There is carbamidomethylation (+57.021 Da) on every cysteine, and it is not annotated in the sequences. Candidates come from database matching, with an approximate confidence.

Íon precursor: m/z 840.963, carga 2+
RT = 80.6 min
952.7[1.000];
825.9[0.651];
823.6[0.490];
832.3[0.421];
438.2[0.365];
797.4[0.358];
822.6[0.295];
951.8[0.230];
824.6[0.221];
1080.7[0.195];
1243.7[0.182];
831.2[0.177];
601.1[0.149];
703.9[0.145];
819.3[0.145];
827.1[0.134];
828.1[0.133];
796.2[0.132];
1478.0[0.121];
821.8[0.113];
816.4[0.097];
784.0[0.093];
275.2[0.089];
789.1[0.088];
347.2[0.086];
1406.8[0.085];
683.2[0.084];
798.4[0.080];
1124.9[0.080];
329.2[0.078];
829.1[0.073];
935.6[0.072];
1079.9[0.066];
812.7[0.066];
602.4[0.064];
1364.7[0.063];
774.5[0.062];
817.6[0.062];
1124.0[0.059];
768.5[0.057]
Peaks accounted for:
275.2,b2
438.2,b3
601.1,b4
703.9,y12 2+
784.0,y13 2+
832.3,b6
1080.7,y10
1243.7,y11
1406.8,y12
Top hit: NCYYK[Label:13C(6)]PSVLNLIGK[Label:13C(6)]
Assignment confidence: fair

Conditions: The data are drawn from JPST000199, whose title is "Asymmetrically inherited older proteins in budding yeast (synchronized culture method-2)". This sample is of Saccharomyces cerevisiae origin. Sample conditions: run type: fraction series; material: daughter cells; time: one synchronized cell cycle from virgin G1 cells; fraction: 24. Proteins were cut into peptides with trypsin. Spectra from LTQ Orbitrap. Fragments were measured at unit resolution, so match them within 0.5 m/z.